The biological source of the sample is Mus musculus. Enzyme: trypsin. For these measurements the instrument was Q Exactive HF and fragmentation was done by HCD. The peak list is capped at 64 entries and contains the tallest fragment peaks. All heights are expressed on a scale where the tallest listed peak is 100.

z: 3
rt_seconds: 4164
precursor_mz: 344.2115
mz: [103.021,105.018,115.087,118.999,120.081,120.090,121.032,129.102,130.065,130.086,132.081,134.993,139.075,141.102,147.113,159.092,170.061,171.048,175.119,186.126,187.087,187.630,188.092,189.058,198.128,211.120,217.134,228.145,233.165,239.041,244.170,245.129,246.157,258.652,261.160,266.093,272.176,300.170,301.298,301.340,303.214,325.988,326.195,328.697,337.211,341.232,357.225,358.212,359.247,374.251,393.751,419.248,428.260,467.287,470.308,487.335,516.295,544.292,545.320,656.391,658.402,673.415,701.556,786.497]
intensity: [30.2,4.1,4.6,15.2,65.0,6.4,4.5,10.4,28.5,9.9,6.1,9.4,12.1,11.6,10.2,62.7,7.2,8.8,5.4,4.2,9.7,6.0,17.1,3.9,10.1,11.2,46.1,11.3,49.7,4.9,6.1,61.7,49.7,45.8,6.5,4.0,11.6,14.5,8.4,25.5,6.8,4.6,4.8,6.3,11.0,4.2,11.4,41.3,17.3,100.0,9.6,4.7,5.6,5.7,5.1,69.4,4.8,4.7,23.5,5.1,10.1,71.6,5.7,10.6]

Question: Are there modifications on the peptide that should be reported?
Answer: No modification to report.

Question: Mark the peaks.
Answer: y1 +K at 147.113, y2 +R at 303.214, y3 +A at 374.251, y3++ at 187.630, y4 +L at 487.335, y4++ at 244.170, y5 +W at 673.415, y5++ at 337.211, y6 +L at 786.497, y6++ at 393.751, y7++ +F at 467.287, b2 +PF at 245.129, b3 +L at 358.212, b4 +W at 544.292, y1-H2O at 129.102, y1-NH3 at 130.086, y3-NH3 at 357.225, y4-NH3 at 470.308, y5-NH3 at 656.391, y5-NH3++ at 328.697, a2 at 217.134, a4 at 516.295, int. AR at 228.145, int. FL-CO at 233.165, int. FL at 261.160, int. LW-CO at 272.176, int. LW at 300.170, int. LAR at 341.232, imm F at 120.081, imm W at 159.092

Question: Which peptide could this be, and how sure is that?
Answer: PFLWLARK
Confidence in the match: very strong, 99%